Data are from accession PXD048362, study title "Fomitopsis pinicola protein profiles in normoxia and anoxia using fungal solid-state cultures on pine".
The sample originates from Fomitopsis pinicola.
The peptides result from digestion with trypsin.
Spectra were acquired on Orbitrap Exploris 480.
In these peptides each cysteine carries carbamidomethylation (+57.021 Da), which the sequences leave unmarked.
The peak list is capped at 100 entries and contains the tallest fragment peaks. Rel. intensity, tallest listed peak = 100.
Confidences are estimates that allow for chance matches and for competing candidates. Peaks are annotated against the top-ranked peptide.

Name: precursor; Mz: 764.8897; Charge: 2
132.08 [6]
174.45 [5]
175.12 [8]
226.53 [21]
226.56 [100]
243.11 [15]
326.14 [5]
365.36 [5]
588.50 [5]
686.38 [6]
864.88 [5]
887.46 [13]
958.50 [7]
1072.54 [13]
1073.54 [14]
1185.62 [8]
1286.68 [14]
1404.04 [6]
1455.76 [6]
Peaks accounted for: y1 (175.12) | y6 (686.38) | y8 (887.46) | y9 (958.50) | y10 (1072.54) | y11 (1185.62) | y12 (1286.68) | b2 (243.11) | b3-H2O (326.14)
Interpretation: NQTLNASNSPIVDR
Confidence in the match: 0.99
Modified residues: none; Chemical formula: C62H105N21O24; Monoisotopic mass: 1527.7641 Da; Backbone bonds with an ion: 7 of 13; Residues the ladder does not order: N1-Q2, S7-N8, S9-D13